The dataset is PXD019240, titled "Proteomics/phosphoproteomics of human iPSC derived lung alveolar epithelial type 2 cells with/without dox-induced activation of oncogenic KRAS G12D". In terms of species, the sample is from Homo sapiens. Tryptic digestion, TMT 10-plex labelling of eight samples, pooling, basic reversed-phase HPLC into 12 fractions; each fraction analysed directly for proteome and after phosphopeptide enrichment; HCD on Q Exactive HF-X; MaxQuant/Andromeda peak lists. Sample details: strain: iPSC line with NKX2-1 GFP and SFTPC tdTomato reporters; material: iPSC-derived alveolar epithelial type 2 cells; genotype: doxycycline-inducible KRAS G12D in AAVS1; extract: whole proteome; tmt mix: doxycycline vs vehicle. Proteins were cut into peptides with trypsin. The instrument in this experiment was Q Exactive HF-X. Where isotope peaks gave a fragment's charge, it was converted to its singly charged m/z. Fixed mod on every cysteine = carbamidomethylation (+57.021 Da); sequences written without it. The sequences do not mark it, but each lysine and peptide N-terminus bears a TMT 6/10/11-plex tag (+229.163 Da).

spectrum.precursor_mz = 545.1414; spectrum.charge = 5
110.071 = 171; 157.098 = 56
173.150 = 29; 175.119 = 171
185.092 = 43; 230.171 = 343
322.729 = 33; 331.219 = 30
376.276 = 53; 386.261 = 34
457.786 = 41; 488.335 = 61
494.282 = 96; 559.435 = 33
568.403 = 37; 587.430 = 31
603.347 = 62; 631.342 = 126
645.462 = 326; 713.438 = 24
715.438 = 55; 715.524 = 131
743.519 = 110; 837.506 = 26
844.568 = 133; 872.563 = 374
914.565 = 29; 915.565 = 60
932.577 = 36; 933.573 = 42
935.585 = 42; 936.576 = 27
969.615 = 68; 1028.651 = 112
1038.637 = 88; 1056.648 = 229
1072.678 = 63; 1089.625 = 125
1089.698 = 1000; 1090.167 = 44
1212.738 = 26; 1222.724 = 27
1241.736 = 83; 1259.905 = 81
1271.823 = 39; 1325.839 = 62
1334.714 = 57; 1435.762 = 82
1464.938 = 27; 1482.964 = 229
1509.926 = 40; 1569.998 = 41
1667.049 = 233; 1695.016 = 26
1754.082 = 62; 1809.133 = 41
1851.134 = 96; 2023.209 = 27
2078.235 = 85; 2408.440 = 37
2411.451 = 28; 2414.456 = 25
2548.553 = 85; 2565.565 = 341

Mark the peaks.
y1 +R at 175.119, y3 +IK at 645.462, y6 +PGD at 914.565, y6^2 at 457.786, y7 +K at 1271.823, y15 at 2078.235, b1 +K at 587.430, b2^2 +G at 322.729, b3 +V at 743.519, b4 +E at 872.563, b5 +P at 969.615, b6 +S at 1056.648, y9-17 at 1464.938, b6-18 at 1038.637, b8-18 at 1222.724, a1 at 559.435, a3 at 715.524, a4 at 844.568, a6 at 1028.651, internal-PIK at 568.403, internal-PIKPGD at 837.506, intact tag at 230.171

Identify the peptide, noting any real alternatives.
1. KGVEPSPSPIKPGDIKR, high

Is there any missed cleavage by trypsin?
n = 2; after K1 and K16.

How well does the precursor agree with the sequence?
Expected m/z 545.1418; deviation -0.7 ppm.

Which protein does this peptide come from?
Ubiquitin recognition factor in ER-associated degradation protein 1 (UFD1, Q92890), residues 240 to 256.

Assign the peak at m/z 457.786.
The identity of the m/z 457.786 peak is y6^2: the last 6 residues (PGDIKR), charge 2+.